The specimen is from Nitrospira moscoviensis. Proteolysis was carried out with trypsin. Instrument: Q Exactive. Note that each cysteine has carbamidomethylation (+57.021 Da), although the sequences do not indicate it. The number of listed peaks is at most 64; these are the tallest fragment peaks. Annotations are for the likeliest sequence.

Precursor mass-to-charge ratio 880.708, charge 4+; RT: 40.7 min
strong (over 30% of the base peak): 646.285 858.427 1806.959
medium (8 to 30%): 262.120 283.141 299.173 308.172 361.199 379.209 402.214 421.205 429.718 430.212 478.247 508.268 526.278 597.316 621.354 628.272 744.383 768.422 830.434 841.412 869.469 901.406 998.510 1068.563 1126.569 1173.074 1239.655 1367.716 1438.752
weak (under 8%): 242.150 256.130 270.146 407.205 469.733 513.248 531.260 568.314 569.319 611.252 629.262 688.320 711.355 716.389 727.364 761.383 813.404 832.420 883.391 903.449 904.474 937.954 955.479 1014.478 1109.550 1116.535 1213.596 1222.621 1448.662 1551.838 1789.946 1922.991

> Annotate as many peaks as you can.
- b8, 858.427
- y15, 1806.959
- int. PANFTD, 646.285
- int. PAN, 283.141
- y8, 1126.569
- y3, 508.268
- b7, 744.383
- b6, 597.316
- y7, 998.510
- y6, 869.469
- y11, 1438.752
- y9, 1239.655
- b10, 1068.563
- b4, 379.209
- int. AFNP, 430.212
- y2, 361.199
- y5, 768.422
- b5, 526.278
- y4, 621.354
- b9++, 478.247
- int. FN, 262.120
- y10, 1367.716
- b3, 308.172
- b8++, 429.718
- a8, 830.434
- b8-NH3++, 421.205
- int. PGT, 256.130
- y8-NH3, 1109.550
- y12, 1551.838
- y9-NH3, 1222.621
- a6, 569.319
- b9, 955.479
- int. QL, 242.150
- int. PGTIAQ, 568.314
- a7, 716.389
- y15-NH3, 1789.946
- b9-NH3++, 469.733
- int. PANFT, 531.260

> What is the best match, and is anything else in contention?
GLHAFAFNPIPANFTDPGTIAQLQETFIFWR - near certain